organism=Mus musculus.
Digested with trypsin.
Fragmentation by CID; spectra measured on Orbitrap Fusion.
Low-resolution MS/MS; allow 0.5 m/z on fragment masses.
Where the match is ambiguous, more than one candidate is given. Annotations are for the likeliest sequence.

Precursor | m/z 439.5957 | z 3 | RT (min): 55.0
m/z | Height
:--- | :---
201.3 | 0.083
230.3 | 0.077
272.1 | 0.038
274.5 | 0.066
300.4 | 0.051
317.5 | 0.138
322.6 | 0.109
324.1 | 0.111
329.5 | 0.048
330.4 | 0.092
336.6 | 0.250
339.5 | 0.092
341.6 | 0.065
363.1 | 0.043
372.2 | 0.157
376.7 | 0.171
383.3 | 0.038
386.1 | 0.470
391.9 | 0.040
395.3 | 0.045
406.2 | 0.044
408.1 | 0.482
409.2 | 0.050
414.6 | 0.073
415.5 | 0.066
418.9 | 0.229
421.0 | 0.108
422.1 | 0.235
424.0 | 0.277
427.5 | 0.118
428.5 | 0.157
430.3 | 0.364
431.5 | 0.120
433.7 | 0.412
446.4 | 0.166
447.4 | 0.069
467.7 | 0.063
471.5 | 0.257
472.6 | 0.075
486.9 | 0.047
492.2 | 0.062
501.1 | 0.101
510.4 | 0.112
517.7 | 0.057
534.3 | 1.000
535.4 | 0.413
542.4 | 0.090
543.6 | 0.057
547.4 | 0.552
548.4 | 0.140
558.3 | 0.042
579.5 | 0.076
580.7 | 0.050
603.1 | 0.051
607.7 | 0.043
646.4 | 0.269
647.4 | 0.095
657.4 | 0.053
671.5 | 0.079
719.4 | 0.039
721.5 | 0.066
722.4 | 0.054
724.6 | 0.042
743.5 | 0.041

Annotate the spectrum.
- y3, 317.5
- y4, 446.4
- y5, 547.4
- y6, 646.4
- y6 2+, 324.1
- y8 2+, 424.0
- b2, 471.5
- b3, 542.4
- b4, 671.5
- b4 2+, 336.6
- b5 2+, 386.1
- b7 2+, 501.1
- b6-H2O 2+, 427.5
- p-H2O 3+, 433.7
- y4 iso1, 447.4
- b2 iso1, 472.6
- y5 iso1, 548.4
- y6 iso1, 647.4

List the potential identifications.
LK(+229.16)AEVTEAAR
Reliability: 90%

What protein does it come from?
Plectin (Plec, Q9QXS1), residues 2357 to 2366.

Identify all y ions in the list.
y3, y4, y5, y6 and y8.

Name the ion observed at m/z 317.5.
mz=317.5; ion=y3; description=the last 3 residues (AAR), charge 1+

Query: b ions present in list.
b2, b3, b4, b5 and b7.